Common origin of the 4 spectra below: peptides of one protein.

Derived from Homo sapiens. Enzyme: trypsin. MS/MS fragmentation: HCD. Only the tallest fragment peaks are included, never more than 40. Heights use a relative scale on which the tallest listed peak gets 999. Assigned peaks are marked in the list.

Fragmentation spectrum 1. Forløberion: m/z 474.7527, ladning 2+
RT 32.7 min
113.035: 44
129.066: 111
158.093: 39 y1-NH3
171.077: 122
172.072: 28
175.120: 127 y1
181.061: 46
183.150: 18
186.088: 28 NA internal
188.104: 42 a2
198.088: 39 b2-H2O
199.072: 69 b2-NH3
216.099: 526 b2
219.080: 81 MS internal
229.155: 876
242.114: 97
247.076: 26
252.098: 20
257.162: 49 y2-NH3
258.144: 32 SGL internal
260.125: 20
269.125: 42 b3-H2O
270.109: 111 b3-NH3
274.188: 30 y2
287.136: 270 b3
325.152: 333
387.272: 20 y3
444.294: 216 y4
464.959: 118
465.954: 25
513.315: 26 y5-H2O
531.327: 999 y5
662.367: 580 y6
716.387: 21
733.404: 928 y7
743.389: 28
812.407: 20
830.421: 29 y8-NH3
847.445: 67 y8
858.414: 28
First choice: TNAMSGLVR [high, 99%]

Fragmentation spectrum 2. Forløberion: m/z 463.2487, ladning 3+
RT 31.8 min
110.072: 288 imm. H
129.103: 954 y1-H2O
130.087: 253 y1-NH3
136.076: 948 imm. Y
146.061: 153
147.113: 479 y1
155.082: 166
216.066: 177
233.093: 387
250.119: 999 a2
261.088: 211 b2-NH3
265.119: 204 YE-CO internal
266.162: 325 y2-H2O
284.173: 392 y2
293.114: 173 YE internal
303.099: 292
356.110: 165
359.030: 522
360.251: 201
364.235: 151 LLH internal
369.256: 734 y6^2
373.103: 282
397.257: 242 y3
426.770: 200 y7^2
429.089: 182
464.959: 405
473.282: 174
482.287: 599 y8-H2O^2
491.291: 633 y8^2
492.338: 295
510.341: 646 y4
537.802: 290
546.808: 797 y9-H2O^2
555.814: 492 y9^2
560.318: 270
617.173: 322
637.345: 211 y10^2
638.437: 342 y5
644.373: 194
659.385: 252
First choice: NYEEDVKLLHK [high, 99%]

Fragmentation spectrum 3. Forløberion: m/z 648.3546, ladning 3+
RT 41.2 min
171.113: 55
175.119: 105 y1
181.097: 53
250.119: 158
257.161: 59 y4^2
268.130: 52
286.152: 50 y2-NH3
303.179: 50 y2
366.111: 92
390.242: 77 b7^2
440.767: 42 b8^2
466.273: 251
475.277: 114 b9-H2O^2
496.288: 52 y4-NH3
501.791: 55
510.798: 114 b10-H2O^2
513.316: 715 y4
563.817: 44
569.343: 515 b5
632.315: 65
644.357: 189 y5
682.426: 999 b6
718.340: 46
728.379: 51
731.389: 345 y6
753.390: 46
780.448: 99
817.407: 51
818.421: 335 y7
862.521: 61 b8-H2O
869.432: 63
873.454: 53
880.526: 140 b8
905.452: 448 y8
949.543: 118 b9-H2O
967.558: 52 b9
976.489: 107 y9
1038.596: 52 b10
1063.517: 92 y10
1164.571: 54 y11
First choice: RVVVDLPTSASSSMPLQR [high, 99%]

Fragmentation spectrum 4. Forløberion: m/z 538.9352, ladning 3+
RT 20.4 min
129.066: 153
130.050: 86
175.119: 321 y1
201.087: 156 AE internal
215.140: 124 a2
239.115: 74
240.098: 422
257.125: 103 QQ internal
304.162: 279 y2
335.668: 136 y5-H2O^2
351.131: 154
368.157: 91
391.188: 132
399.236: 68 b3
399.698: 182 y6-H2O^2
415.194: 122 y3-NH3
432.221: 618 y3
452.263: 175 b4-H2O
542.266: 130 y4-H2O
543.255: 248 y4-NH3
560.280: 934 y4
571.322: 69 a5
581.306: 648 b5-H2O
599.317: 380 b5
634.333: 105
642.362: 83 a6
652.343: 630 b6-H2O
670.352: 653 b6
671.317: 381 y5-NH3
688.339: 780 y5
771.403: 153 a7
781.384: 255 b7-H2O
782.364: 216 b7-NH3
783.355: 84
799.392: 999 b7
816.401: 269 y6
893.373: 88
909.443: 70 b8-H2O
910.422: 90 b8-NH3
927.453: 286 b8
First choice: EIRAEAEQQQQER [high, 99%]

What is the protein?
Phakinin (BFSP2, Q13515).

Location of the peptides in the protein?
RVVVDLPTSASSSMPLQR (5-22), TNAMSGLVR (44-52), NYEEDVKLLHK (240-250), EIRAEAEQQQQER (376-388).

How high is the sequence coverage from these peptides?
12% of the protein: 51 of 415 residues.